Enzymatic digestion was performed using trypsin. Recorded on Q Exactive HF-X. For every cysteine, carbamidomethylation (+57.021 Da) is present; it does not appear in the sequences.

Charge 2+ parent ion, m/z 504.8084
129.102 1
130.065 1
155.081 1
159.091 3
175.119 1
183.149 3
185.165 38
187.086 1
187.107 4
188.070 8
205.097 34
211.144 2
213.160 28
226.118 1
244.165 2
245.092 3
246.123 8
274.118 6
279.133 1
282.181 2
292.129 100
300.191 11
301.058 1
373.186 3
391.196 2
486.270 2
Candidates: {"AVPGLDVLPK": "uncertain"}
Neutral mass: 1007.602 Da
Matched peaks:
244.165  y2
129.102  y1-H2O